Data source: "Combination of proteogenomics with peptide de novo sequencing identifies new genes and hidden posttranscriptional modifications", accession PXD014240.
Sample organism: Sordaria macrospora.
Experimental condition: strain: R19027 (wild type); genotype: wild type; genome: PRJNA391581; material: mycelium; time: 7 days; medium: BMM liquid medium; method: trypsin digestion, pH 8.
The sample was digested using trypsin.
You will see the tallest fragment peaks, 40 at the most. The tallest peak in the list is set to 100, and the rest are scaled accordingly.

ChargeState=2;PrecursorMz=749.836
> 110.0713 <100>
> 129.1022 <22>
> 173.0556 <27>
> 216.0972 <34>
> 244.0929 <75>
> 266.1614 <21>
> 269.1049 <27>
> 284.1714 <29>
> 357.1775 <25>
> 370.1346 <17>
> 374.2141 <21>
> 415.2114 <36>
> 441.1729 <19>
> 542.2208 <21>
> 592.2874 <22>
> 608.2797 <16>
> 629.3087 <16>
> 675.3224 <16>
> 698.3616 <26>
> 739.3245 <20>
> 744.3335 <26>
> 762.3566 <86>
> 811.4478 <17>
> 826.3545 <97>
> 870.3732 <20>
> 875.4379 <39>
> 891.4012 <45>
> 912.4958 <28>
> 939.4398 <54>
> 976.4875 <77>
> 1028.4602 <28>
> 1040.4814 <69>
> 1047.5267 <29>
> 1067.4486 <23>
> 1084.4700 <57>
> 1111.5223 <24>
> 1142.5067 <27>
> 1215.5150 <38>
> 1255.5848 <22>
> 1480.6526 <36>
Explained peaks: 826.3545 is y8+, 244.0929 is b3+, 1040.4814 is y10+, 939.4398 is y9+, 216.0972 is a3+, 173.0556 is b2+, 1111.5223 is y11+, 1255.5848 is y13+, 374.2141 is y4+, 542.2208 is b7-H2O+, 739.3245 is y7+, 441.1729 is b6-H2O+, 370.1346 is b5-H2O+, 608.2797 is y6+
First choice: DGAGSATLSMAM(+31.99)AGAR 85%
Theoretical neutral mass: 1497.6552 Da | Intensity explained: 36% | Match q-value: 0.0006 | Source protein: Malate dehydrogenase (SMACR_08400, A0A8S8ZBS2) | Taxon: Sordaria macrospora | Precursor neutral mass: 1497.657 Da | Order not fixed by the main ion series: D1-G2, G4-S5, A11-M12, A13-R16
Probably mixed in: NELNHFDVDMHK (2+, m/z 749.84): 284.1714 is y2+, 357.1775 is b3+, 415.2114 is y3+, 629.3087 is y5+, 744.3335 is y6+, 870.3732 is b7+, 891.4012 is y7+, 1028.4602 is y8+, 1084.4700 is b9+, 1142.5067 is y9+, 1215.5150 is b10+